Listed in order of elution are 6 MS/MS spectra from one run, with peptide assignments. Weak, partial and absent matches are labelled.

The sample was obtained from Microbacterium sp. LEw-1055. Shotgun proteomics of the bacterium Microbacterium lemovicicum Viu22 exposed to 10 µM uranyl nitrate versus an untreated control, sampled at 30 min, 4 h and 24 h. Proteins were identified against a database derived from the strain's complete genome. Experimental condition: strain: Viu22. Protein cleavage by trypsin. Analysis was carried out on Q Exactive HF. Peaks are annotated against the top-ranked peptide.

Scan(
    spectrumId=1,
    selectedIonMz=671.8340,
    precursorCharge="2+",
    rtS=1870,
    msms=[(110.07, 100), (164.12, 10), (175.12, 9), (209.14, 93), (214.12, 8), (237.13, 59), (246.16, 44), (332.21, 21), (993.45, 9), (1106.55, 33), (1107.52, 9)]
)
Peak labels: {"imm. H": 110.07, "y_1": 175.12, "a_2": 209.14, "b_2": 237.13, "y_2": 246.16, "b_3-H2O": 332.21, "y_9": 993.45}
Leading candidate: HVISSLETDDAR
P(correct): 0.90

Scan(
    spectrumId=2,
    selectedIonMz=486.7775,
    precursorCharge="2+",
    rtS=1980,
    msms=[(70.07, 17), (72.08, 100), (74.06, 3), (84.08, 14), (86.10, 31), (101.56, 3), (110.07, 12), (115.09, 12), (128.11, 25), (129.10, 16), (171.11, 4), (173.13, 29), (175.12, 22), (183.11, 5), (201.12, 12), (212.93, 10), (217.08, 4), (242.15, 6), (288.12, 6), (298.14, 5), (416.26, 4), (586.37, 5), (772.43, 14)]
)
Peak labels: {"imm. V": 72.08, "imm. T": 74.06, "int. AV": 171.11, "a_2": 173.13, "y_1": 175.12, "b_2-H2O": 183.11, "b_2": 201.12, "int. TD": 217.08, "int. AVA": 242.15, "int. TDA": 288.12, "b_3-H2O": 298.14, "y_4": 416.26, "y_6": 586.37, "y_8": 772.43}
Leading candidate: VTDAVAAVAR
P(correct): 0.90

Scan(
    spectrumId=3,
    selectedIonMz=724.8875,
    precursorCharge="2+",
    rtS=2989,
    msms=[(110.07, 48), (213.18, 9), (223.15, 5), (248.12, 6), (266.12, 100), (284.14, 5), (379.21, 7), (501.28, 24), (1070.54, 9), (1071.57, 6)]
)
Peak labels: {"imm. H": 110.07, "b_3-H2O": 248.12, "b_3": 266.12, "int. PW": 284.14, "b_4": 379.21, "y_4": 501.28}
Leading candidate: AGHIPSAQSVPWAK
P(correct): 0.60

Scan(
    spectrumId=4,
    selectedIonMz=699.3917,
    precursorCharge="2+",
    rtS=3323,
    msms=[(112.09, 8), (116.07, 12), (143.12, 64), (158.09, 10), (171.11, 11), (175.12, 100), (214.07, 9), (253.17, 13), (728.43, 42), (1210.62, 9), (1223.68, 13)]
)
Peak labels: {"imm. R-NH3": 112.09, "a_2": 143.12, "y_1-NH3": 158.09, "b_2": 171.11, "y_1": 175.12, "y_6": 728.43, "b_11": 1223.68}
Leading candidate: AVDDLRPITIER
P(correct): 0.90

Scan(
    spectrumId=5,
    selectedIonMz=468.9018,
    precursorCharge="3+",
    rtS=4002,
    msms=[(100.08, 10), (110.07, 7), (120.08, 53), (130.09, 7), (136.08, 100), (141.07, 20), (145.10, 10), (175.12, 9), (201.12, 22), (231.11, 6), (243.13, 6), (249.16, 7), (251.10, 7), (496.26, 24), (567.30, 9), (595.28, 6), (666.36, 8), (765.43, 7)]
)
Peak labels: {"imm. H": 110.07, "imm. F": 120.08, "imm. Y": 136.08, "y_1": 175.12, "int. LE": 243.13, "y_4": 496.26, "y_5": 567.30, "y_6": 666.36}
Leading candidate: ADYLEFVAPHSR
P(correct): 0.90

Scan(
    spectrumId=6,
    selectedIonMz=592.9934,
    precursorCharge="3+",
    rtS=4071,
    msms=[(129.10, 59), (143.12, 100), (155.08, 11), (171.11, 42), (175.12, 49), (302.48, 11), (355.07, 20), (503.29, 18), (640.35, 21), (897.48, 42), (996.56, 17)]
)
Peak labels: {"a_2": 143.12, "int. PG": 155.08, "b_2": 171.11, "y_1": 175.12, "y_5": 503.29, "y_6": 640.35, "y_9": 897.48, "y_10": 996.56}
Leading candidate: GIAPGNGTLVSAVHTAVGR
P(correct): 0.90